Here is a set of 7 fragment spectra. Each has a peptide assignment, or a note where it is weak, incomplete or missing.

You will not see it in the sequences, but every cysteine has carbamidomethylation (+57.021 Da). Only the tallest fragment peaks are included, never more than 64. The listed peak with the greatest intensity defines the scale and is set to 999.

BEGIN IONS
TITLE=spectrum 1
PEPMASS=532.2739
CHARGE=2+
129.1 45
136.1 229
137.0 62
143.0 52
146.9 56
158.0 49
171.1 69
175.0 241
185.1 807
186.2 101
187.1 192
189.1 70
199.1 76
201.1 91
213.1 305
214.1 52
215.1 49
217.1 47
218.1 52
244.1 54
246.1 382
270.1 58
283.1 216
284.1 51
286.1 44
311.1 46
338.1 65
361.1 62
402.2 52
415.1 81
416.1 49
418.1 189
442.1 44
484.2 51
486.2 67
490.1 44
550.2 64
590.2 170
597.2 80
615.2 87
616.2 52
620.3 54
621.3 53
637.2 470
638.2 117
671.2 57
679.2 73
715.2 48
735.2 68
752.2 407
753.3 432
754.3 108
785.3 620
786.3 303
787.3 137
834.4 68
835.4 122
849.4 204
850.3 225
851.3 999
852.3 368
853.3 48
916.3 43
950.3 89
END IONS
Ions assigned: 158.0 [y1-NH3], 175.0 [y1], 185.1 [a2], 213.1 [b2], 246.1 [y2], 361.1 [y3], 490.1 [y4], 620.3 [y5-NH3], 637.2 [y5], 638.2 [y5 13C], 735.2 [y6-NH3], 752.2 [y6], 834.4 [y7-NH3], 851.3 [y7], 852.3 [y7 13C], 950.3 [y8]
Best candidate: LVVDFEN(+0.98)AR
Assignment confidence: 99%
Modified residues: deamidation on N7
Backbone bonds with an ion: 8 of 8
Protein's organism: Trichodesmium erythraeum
Residues whose order the peaks leave open: none

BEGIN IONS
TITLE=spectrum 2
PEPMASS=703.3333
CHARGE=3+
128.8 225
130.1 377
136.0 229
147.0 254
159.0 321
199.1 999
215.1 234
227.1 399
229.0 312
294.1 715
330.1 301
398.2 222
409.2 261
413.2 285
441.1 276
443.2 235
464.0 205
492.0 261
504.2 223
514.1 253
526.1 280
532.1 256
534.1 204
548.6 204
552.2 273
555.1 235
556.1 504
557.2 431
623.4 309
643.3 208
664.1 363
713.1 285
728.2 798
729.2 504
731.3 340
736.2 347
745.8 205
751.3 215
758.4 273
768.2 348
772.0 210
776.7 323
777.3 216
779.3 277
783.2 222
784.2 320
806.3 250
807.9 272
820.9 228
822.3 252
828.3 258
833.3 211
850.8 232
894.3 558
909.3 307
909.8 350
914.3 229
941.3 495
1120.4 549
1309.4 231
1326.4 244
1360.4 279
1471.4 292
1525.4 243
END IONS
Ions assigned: 147.0 [y1], 199.1 [a2], 227.1 [b2], 294.1 [y2], 409.2 [y3], 443.2 [b4], 552.2 [y9^2], 556.1 [y4], 713.1 [y12^2], 728.2 [y6], 776.7 [y13^2 or b14^2], 833.3 [y14^2], 850.8 [b15^2], 941.3 [y16^2], 1120.4 [b10]
Best candidate: ILTDIQGIEDFLGDM(+15.99)DFK plus a sodium ion in place of a proton (+21.982 Da), site not determined
Assignment confidence: 90%
Protein's organism: Trichodesmium erythraeum

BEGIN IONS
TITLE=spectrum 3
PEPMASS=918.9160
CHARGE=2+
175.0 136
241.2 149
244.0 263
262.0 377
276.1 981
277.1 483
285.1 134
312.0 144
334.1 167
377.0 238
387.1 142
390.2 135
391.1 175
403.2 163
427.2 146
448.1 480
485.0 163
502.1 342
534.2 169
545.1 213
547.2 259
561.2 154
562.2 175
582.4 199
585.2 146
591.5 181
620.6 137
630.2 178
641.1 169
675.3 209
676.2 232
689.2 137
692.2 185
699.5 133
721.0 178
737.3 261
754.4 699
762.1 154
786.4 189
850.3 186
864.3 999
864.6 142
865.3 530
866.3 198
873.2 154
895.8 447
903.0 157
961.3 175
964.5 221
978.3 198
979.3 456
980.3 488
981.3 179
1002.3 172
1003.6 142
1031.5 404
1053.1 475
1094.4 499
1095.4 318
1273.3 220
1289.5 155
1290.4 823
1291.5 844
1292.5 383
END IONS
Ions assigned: 175.0 [y1], 276.1 [y2], 334.1 [b3], 391.1 [y3], 448.1 [b4], 547.2 [b5], 864.3 [y8], 979.3 [y9], 1002.3 [a10], 1094.4 [y10], 1095.4 [y10 13C], 1290.4 [y12]
Best candidate: ADFNVPVDN(+0.98)GSITDDTR
Assignment confidence: 90%
Modified residues: deamidation on N9
Backbone bonds with an ion: 9 of 16
Protein's organism: Trichodesmium erythraeum
Residues whose order the peaks leave open: A1-F3, P6-V7, G10-D14

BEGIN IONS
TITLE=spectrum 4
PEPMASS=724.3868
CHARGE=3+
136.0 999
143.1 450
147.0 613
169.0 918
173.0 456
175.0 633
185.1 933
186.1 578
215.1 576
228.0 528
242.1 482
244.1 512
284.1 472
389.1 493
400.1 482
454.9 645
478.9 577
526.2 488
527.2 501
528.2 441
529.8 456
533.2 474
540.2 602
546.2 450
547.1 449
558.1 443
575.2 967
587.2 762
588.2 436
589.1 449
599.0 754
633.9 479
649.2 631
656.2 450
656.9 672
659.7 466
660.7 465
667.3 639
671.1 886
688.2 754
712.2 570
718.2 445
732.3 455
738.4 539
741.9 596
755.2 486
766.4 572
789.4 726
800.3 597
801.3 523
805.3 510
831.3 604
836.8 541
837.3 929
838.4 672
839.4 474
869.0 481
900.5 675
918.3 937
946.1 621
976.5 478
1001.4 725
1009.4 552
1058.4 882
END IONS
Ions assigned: 136.0 [imm. Y], 173.0 [b2], 175.0 [y1], 242.1 [b5^2], 587.2 [y5], 667.3 [b7], 688.2 [y6], 766.4 [b8], 789.4 [y7], 837.3 [b9], 918.3 [y8]
Best candidate: N(+0.98)GRPGLAVAYGPVETTALVER
Assignment confidence: 95%
Modified residues: deamidation on N1
Backbone bonds with an ion: 10 of 20
Protein's organism: Trichodesmium erythraeum
Residues whose order the peaks leave open: N1-G2, R3-G5, L6-A7, Y10-V13, A17-E20

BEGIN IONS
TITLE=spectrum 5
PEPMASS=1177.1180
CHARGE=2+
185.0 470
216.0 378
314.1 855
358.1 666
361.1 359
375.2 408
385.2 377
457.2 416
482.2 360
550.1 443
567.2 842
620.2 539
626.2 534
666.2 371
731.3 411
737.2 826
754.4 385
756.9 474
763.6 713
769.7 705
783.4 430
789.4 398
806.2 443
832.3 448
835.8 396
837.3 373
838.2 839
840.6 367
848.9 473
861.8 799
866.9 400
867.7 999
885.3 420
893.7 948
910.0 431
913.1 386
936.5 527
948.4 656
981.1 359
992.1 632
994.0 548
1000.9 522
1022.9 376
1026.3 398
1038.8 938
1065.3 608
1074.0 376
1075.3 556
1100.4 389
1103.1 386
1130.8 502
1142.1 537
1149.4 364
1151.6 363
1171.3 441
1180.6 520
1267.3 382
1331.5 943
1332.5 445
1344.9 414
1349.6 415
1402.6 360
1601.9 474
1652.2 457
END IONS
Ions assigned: 185.0 [b2], 314.1 [b3], 375.2 [y3], 385.2 [b4], 482.2 [b5], 666.2 [y13^2], 731.3 [y7], 838.2 [b8], 936.5 [y18^2], 1331.5 [y13], 1332.5 [y13 13C], 1402.6 [y14]
Best candidate: ALEAPLN(+0.98)QIANNSGVEGSVIVEK
Assignment confidence: 35%
Next best: ALEAPLNQ(+0.98)IANNSGVEGSVIVEK, probability 15%; ALEAPLNQIAN(+0.98)NSGVEGSVIVEK, probability 5%; ALEAPLNQIANN(+0.98)SGVEGSVIVEK, probability 5%

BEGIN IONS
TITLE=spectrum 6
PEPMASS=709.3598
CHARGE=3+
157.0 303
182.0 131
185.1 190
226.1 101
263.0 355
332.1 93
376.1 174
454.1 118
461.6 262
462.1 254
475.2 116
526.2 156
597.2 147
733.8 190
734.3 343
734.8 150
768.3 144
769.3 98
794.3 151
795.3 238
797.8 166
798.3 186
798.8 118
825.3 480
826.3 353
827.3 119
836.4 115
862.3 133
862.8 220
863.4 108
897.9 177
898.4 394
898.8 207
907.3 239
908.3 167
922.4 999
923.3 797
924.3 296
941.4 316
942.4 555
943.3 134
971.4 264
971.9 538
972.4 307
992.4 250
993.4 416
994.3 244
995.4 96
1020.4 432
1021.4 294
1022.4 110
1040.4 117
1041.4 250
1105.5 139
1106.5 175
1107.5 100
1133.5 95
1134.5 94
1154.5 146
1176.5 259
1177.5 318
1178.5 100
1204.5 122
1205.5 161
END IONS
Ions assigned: none made
Best candidate: no reliable match

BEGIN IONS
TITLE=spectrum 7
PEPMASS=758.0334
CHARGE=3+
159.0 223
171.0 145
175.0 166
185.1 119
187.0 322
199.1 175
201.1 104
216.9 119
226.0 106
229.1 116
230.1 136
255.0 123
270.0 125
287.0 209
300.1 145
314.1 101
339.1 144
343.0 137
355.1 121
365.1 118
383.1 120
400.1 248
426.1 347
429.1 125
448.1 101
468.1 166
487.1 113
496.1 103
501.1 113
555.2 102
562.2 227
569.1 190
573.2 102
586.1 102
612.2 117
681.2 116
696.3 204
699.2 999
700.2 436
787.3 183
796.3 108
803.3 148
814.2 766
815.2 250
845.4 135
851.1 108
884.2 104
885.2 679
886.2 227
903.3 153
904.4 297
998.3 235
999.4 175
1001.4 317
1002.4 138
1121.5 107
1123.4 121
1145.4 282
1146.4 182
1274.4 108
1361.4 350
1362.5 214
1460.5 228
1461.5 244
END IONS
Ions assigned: 159.0 [a2], 175.0 [y1], 187.0 [b2], 287.0 [y2-NH3], 300.1 [b3], 343.0 [y3-H2O], 448.1 [y4], 555.2 [b11-H2O^2], 562.2 [y5], 569.1 [b6-NH3], 573.2 [y10^2], 586.1 [b6], 699.2 [b7 or y6], 787.3 [y14^2 or b15^2], 814.2 [y7], 815.2 [y7 13C], 885.2 [y8], 886.2 [y8 13C], 998.3 [y9], 999.4 [y9 13C], 1145.4 [y10], 1146.4 [y10 13C], 1274.4 [y11 or b12], 1361.4 [y12], 1362.5 [y12 13C], 1460.5 [y13], 1461.5 [y13 13C]
Best candidate: DALGNDIIVSEFLAN(+0.98)HNSGER
Assignment confidence: 70%
Next best: DALGNDIIVSEFLANHN(+0.98)SGER, probability 20%
Protein's organism: Trichodesmium erythraeum

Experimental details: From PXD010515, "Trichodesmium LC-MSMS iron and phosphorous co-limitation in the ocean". Organism of origin: Trichodesmium erythraeum IMS101. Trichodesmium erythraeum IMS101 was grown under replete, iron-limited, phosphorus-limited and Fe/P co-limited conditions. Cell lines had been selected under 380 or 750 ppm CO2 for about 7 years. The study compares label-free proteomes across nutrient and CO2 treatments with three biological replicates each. The sample: strain: IMS101. The protein sample was treated with trypsin for digestion. MS instrument: Orbitrap Fusion. MS2 resolution: low (0.5 m/z tolerance).